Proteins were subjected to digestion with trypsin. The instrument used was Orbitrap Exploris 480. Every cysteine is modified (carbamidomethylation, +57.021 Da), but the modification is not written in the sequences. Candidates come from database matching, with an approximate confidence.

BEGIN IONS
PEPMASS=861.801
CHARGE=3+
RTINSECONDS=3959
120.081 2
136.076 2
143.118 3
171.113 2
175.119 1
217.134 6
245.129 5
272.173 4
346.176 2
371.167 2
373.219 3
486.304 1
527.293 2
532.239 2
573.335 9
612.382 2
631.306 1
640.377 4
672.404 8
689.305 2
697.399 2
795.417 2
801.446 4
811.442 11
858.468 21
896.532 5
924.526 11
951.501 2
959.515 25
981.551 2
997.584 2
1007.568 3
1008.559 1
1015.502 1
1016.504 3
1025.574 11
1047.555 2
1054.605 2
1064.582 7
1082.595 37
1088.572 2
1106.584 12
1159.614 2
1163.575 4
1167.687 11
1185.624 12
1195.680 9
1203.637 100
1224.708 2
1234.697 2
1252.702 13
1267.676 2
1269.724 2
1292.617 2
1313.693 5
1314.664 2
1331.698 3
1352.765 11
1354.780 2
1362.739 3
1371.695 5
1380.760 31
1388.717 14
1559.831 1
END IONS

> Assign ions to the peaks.
  1203.637 y11
  1082.595 b10
  1380.760 b13
  959.515 y9
  858.468 y8
  1388.717 y13
  1252.702 b12
  1106.584 y10
  1185.624 y11-H2O
  1025.574 b9
  1352.765 a13
  811.442 b7
  924.526 b8
  1167.687 a11
  573.335 y5
  1195.680 b11
  672.404 y6
  1064.582 b10-H2O
  217.134 int. PF-CO
  1371.695 y13-NH3
  1313.693 y12-H2O
  896.532 a8
  245.129 int. PF
  272.173 y2
  640.377 b5
  801.446 y7
  373.219 y3
  1007.568 b9-H2O
  1331.698 y12
  1362.739 b13-H2O
  143.118 int. IG-CO
  346.176 int. PFT
  697.399 b6
  527.293 b4
  171.113 int. IG
  612.382 a5
  120.081 imm. F
  532.239 int. PFTGE
  997.584 a9
  1234.697 b12-H2O
  1314.664 y12-NH3
  1054.605 a10
  1224.708 a12
  1088.572 y10-H2O
  631.306 int. PFTGEV
  486.304 y4
  175.119 y1

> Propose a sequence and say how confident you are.
IREQIGNLTGIGQPFTGEVSLTPR (99%)

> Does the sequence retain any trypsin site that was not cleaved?
1; cleavage was missed after R2.

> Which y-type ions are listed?
y1, y2, y3, y4, y5, y6, y7, y8, y9, y10, y11, y12 and y13.

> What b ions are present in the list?
b4, b5, b6, b7, b8, b9, b10, b11, b12 and b13.

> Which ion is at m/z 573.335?
m/z: 573.335 | Ion: y5 | Description: the last 5 residues (SLTPR), charge 1+